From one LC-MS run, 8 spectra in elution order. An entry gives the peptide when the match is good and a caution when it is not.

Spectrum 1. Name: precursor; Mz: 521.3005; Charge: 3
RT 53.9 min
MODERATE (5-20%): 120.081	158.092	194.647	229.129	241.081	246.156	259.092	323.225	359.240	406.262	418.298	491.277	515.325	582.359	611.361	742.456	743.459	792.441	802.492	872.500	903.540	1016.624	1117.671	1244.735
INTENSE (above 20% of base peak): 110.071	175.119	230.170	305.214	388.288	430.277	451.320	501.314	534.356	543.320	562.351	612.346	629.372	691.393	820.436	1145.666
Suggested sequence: K[TMTpro]EEELQAALAR
Probability correct: 98%
Precursor error: +0.0 ppm
What each peak is: 158.092 y1-17; 175.119 y1; 229.129 y2-17; 241.081 internal EE-18; 246.156 y2; 259.092 internal EE; 305.214 tag ion; 359.240 y3; 430.277 y4; 501.314 y5; 534.356 a2; 562.351 b2; 612.346 y6-17; 629.372 y6; 691.393 b3; 742.456 y7; 792.441 a4; 820.436 b4

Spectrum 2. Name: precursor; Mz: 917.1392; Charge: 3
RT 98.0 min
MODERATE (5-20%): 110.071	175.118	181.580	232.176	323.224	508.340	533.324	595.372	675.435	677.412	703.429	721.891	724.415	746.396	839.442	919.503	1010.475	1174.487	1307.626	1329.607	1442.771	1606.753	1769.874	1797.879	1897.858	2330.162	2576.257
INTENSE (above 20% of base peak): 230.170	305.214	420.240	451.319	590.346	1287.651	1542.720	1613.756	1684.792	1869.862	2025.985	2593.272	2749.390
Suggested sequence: unassigned

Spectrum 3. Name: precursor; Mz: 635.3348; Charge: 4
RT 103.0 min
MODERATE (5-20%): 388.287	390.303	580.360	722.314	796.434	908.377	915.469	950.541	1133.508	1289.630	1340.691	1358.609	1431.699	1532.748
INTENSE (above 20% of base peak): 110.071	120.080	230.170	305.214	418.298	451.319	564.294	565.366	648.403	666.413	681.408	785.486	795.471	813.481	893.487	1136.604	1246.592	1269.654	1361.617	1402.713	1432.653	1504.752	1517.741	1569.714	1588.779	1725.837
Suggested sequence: unknown

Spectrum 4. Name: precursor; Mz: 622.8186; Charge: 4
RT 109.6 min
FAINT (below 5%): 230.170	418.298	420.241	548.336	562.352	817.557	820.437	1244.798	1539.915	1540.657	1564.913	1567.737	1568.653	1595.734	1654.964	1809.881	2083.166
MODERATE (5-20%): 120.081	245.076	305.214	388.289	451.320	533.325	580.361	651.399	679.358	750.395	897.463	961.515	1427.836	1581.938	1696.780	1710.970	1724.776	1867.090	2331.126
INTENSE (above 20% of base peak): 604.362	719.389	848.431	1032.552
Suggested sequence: [TMTpro]-STGEAFVQFASQEIAEK[TMTpro], carrying a calcium ion in place of two protons (+37.947 Da) at an undetermined site
Probability correct: 40%
What each peak is: 120.081 Imm-F; 305.214 tag ion; 451.320 y1; 562.352 y2-18; 580.361 y2; 651.399 y3; 679.358 b4; 750.395 b5; 897.463 b6; 1696.780 a13; 1724.776 b13

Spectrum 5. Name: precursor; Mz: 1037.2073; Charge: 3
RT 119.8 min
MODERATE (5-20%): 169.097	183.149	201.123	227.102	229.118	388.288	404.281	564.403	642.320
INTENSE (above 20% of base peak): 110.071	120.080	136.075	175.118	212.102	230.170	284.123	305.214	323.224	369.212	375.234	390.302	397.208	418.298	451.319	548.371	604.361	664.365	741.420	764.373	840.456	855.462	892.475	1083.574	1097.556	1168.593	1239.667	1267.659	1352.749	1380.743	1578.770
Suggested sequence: [TMTpro]-LMDLDVEQLGIPEQEYSC[Carbamidomethyl]VIK[TMTpro], carrying a sodium ion in place of a proton (+21.982 Da) at an undetermined site
Probability correct: 40%
What each peak is: 136.075 Imm-Y; 305.214 tag ion; 390.302 a1; 418.298 b1; 451.319 y1; 564.403 y2; 664.365 b3; 892.475 b5; 1578.770 y10

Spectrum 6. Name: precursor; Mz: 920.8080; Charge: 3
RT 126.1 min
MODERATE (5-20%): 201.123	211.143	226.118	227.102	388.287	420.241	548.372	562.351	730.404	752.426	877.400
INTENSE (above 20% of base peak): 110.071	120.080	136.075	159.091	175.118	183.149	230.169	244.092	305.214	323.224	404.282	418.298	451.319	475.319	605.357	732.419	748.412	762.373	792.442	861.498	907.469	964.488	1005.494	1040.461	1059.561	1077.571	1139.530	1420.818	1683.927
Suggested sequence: [TMTpro]-VASTEN[Deamidated]GIIFGNIVYDVSGAASDR
Probability correct: 99%
Precursor error: +3.0 ppm; Protein: Coatomer subunit beta (Copb1, Q9JIF7); Position in protein: 791-814; Species: Mus musculus
What each peak is: 120.080 Imm-F; 136.075 Imm-Y; 175.118 y1; 305.214 tag ion; 404.282 b1; 475.319 b2; 562.351 b3; 762.373 y8; 792.442 b5; 877.400 y9; 907.469 b6; 964.488 b7; 1040.461 y10; 1059.561 b8-18; 1077.571 b8; 1139.530 y11

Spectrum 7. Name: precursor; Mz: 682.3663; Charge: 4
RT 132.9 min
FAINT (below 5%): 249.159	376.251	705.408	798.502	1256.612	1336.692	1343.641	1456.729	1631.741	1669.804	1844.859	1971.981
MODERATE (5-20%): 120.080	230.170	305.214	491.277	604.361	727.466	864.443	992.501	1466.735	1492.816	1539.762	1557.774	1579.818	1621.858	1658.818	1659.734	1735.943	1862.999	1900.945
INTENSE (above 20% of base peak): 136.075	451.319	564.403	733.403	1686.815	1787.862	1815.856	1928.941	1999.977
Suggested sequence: [TMTpro]-ADLEMQIESLTEELAYLK[TMTpro] and a sodium ion in place of a proton (+21.982 Da), position not fixed by the fragments
Probability correct: 90%
Protein: Keratin, type I cytoskeletal 10 (KRT10, P13645); Position in protein: 267-284; Species: Homo sapiens
What each peak is: 136.075 Imm-Y; 305.214 tag ion; 376.251 b1; 451.319 y1; 491.277 b2; 564.403 y2; 604.361 b3; 705.408 a4; 727.466 y3; 733.403 b4; 798.502 y4; 864.443 b5; 992.501 b6; 1256.612 b8; 1343.641 b9; 1456.729 b10; 1539.762 b11-18; 1557.774 b11; 1621.858 y11; 1658.818 a12; 1686.815 b12; 1787.862 a13; 1815.856 b13; 1862.999 y13; 1900.945 a14; 1928.941 b14; 1971.981 a15; 1999.977 b15

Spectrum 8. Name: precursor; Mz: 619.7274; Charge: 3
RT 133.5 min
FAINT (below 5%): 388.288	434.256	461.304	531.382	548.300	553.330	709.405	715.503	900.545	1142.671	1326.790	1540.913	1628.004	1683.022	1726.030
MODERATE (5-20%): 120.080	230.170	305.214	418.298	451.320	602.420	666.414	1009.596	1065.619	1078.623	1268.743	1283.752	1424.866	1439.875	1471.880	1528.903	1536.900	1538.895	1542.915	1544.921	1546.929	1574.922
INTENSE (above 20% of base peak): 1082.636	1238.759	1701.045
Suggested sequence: [TMTpro]-LIALLEVLSQK[TMTpro] + a sodium ion in place of a proton (+21.982 Da) (site open)
Probability correct: 40%
What each peak is: 305.214 tag ion; 418.298 b1; 451.320 y1; 531.382 b2; 602.420 b3; 666.414 y3; 715.503 b4; 1142.671 y7; 1326.790 y9; 1439.875 y10

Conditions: Taxon: Mus musculus. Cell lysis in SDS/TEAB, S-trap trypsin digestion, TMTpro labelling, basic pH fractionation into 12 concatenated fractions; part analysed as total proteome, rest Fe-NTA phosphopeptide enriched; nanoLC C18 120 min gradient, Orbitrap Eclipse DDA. For digestion, trypsin was used.